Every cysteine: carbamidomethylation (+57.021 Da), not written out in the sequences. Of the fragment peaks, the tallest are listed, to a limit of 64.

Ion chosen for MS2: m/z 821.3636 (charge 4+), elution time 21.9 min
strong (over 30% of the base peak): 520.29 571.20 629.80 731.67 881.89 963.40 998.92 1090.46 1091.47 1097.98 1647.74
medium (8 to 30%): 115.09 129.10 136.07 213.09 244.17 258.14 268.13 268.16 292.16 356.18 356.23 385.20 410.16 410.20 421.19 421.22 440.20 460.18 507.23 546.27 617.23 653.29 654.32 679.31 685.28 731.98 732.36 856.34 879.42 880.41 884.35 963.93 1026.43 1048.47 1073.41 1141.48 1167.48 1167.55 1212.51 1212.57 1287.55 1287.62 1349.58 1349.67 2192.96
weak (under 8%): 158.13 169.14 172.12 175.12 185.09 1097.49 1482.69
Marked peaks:
* 175.12 = y1
* 653.29 = y5
* 440.20 = y7++
* 1141.48 = y9
* 1212.51 = y10
* 1349.58 = y11
* 1647.74 = y14
* 881.89 = y15++
* 963.40 = y16++
* 998.92 = y17++
* 1048.47 = y18++
* 2192.96 = y19
* 731.67 = y19+++
* 292.16 = b2
* 520.29 = b4
* 732.36 = b6
* 1090.46 = b9
* 679.31 = b12++
* 1073.41 = b9-NH3
* 136.07 = imm Y
Candidate: YKEVPDDQDPVAYDPSNHADFPEYPMSR
Assignment confidence: near certain, 99%
Modifications: none
Theoretical neutral mass: 3281.4248 Da
Precursor mass error: +0.2 ppm
Share of listed intensity explained: 42%
Measured neutral mass: 3281.425 Da

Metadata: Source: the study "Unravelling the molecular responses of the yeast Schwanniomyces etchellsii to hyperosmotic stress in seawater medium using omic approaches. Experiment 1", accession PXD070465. Experimental condition: organism: Schwanniomyces etchellsii; strain: CECT 11406; material: yeast cells. The sample was digested using trypsin. Analysis was carried out on TripleTOF 6600+.